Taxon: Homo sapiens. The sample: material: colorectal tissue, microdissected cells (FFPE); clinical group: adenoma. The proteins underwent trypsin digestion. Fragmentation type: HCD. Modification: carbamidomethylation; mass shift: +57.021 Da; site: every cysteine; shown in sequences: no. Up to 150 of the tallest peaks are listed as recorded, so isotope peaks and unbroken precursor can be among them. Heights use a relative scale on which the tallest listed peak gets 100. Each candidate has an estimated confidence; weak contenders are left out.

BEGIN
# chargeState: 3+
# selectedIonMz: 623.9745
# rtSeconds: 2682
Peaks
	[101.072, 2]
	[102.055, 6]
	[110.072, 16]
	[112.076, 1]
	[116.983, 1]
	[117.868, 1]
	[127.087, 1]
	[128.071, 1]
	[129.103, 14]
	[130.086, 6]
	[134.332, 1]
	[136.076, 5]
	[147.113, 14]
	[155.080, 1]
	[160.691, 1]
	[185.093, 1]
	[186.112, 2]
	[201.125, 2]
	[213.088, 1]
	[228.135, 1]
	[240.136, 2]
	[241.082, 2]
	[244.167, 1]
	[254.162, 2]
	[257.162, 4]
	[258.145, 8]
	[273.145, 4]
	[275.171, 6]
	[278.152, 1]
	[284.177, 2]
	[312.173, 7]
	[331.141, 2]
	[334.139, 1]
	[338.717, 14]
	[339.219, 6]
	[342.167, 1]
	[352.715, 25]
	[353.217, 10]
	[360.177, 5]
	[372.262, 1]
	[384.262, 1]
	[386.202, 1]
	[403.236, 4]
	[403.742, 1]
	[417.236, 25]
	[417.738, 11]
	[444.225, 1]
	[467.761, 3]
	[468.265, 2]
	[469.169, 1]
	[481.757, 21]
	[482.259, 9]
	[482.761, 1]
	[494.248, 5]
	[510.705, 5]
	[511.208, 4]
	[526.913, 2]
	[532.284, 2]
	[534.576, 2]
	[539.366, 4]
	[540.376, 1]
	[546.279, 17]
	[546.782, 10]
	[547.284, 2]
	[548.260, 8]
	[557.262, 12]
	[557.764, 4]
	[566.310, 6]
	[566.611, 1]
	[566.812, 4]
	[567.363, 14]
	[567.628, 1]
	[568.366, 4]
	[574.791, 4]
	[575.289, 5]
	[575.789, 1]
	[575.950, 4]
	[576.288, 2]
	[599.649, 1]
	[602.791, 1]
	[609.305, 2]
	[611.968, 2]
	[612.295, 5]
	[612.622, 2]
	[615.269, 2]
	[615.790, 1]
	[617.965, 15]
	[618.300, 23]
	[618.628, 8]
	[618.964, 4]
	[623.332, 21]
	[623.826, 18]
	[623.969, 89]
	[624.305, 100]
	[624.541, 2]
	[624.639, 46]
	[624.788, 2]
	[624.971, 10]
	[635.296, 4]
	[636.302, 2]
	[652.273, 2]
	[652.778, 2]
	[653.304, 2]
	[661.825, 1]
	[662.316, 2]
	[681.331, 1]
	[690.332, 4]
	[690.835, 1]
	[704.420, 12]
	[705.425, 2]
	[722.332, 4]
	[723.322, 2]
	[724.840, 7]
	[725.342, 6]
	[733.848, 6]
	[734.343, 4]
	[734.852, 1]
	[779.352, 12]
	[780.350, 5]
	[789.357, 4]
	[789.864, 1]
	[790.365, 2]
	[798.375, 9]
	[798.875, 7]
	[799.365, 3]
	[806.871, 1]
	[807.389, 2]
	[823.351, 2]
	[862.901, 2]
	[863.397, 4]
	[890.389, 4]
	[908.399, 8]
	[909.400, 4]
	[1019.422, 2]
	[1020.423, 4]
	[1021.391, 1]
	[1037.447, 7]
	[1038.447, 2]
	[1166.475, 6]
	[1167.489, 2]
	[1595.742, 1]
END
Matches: {"PRLSLHEEEGSSGSEQK": "99%"}
PTMs: none
Chemical formula: C76H124N24O31
Precursor mass error: +8.1 ppm
Matched intensity: 75%
Bond coverage: 13 of 16
Protein match: Ankyrin-3 (ANK3, Q12955)
Ions assigned: Imm-Q (101.072), Imm-E (102.055), Imm-H (110.072), y(1)-H2O+ (129.103), y(1)-NH3+ (130.086), y(1)+ (147.113), int(LS) (201.125), b(2)+ (254.162), y(2)-H2O+ (257.162), y(2)-NH3+ (258.145), y(2)+ (275.171), b(6)++ (352.715), b(6)++ M+1 (353.217), y(3)-H2O+ (386.202), b(7)++ (417.236), b(7)++ M+1 (417.738), b(8)++ (481.757), b(8)++ M+1 (482.259), b(8)++ M+2 (482.761), y(10)-NH3++ (510.705), y(10)-NH3++ M+1 (511.208), a(5)+ (539.366), b(9)++ (546.279), b(9)++ M+1 (546.782), b(9)++ M+2 (547.284), y(5)+ (548.260), b(5)+ (567.363), b(5)+ M+1 (568.366), b(10)++ (574.791), b(10)++ M+1 (575.289), b(10)++ M+2 (575.789), b(10)++ M+3 (576.288), b(11)-H2O++ (609.305), parent-H2O+++ (617.965), b(11)++ (618.300), parent+++ (623.969), parent+++ M+1 (624.305), parent+++ M+2 (624.639), parent+++ M+3 (624.971), y(6)+ (635.296), y(6)+ M+1 (636.302), y(12)++ (652.273), y(12)++ M+1 (652.778), b(12)-NH3++ (653.304), b(12)++ (661.825), b(13)-H2O++ (681.331), b(13)++ (690.332), b(13)++ M+1 (690.835), b(6)+ (704.420), b(6)+ M+1 (705.425), y(7)+ (722.332), b(14)-H2O++ (724.840), b(14)-H2O++ M+1 (725.342), b(14)++ (733.848), y(8)+ (779.352), y(8)+ M+1 (780.350), b(15)-H2O++ (789.357), b(15)-H2O++ M+1 (789.864), b(15)-H2O++ M+2 (790.365), b(15)++ (798.375), b(15)++ M+1 (798.875), y(9)-H2O+ (890.389), y(9)+ (908.399), y(9)+ M+1 (909.400), y(10)-H2O+ (1019.422), y(10)-NH3+ (1020.423), y(10)+ (1037.447), y(10)+ M+1 (1038.447), y(11)+ (1166.475), b(15)+ (1595.742)